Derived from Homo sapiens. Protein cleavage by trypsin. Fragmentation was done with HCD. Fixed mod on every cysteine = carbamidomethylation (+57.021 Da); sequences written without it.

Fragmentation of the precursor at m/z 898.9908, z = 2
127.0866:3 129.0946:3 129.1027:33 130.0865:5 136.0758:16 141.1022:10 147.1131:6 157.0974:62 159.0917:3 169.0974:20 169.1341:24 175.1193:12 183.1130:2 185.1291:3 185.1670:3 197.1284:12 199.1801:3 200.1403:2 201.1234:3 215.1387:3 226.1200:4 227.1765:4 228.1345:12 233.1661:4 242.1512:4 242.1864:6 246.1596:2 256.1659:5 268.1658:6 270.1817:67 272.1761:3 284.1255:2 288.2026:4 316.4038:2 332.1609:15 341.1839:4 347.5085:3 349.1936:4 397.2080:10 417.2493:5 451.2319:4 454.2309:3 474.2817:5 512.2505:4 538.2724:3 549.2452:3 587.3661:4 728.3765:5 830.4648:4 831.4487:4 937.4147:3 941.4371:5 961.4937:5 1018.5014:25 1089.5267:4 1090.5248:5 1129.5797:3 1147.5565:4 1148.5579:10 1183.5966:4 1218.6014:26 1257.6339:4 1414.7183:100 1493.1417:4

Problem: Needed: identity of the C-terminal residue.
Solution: R (arginine).

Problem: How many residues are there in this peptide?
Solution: 15 residues long.

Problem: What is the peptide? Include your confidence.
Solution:
* (+43.01)-LLIPVAEGMNEIWLR (prob. 0.99)

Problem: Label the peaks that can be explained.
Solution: [(175.1193, "y1"), (288.2026, "y2"), (474.2817, "y3"), (587.3661, "y4"), (961.4937, "y7"), (1147.5565, "y9"), (1218.6014, "y10"), (1414.7183, "y12"), (157.0974, "b1"), (270.1817, "b2"), (129.1027, "a1"), (242.1864, "a2"), (169.1341, "int PV-28"), (197.1284, "int PV"), (199.1801, "int LI-28"), (227.1765, "int LI"), (268.1658, "int PVA"), (397.2080, "int PVAE"), (454.2309, "int PVAEG"), (159.0917, "Imm-W")]

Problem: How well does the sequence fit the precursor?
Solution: m/z (calc) = 898.9900; error = +0.9 ppm.